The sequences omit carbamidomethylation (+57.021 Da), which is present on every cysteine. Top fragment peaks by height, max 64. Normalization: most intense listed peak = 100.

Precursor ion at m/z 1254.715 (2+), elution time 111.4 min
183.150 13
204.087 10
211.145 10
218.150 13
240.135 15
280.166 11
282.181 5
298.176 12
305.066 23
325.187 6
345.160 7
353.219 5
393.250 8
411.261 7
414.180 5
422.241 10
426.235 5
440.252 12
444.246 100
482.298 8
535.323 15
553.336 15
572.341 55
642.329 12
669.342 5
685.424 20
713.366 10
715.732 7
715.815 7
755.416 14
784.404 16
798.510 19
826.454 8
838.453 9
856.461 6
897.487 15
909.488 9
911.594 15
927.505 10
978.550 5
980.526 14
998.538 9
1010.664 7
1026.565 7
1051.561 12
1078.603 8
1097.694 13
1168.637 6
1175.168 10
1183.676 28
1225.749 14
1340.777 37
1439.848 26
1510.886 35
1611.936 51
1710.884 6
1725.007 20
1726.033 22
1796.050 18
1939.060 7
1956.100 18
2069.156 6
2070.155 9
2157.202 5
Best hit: AAPLSLCALTAVDQSVLLLKPEAK
Posterior probability: 0.99
Monoisotopic mass: 2507.4033 Da | Matched intensity: 82% | Cleavages seen: 20 of 23 | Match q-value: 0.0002 | Protein: Pregnancy zone protein (Pzp, Q61838) | Organism: Mus musculus | Order not fixed by the main ion series: P21-E22, A23-K24
Peak identities: 183.150 [int PL-CO] | 211.145 [int PL] | 218.150 [y2] | 240.135 [b3] | 280.166 [int PLS-H2O] | 282.181 [int APL] | 298.176 [int PLS] | 345.160 [int LCA] | 353.219 [b4] | 411.261 [int PLSL] | 422.241 [b5-H2O] | 426.235 [y4-H2O] | 440.252 [b5] | 444.246 [y4] | 535.323 [b6-H2O] | 553.336 [b6] | 572.341 [y5] | 642.329 [int PLSLCA] | 685.424 [y6] | 713.366 [b7] | 784.404 [b8] | 798.510 [y7] | 897.487 [b9] | 911.594 [y8] | 978.550 [y18++] | 980.526 [b10-H2O] | 998.538 [b10] | 1010.664 [y9] | 1026.565 [y19-NH3++] | 1051.561 [b11-H2O] | 1078.603 [y20++] | 1097.694 [y10] | 1168.637 [b12] | 1175.168 [y22-NH3++] | 1183.676 [y22++] | 1225.749 [y11] | 1340.777 [y12] | 1439.848 [y13] | 1510.886 [y14] | 1611.936 [y15] | 1725.007 [y16] | 1796.050 [y17] | 1939.060 [y18-NH3] | 1956.100 [y18] | 2069.156 [y19] | 2070.155 [y19 13C]

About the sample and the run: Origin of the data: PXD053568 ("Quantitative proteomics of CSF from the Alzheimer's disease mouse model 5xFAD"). The biological material was derived from Mus musculus. Sample details: material: cerebrospinal fluid. Digestion was done with trypsin. Mass spectrometer: Q Exactive HF. Fragmentation method: HCD.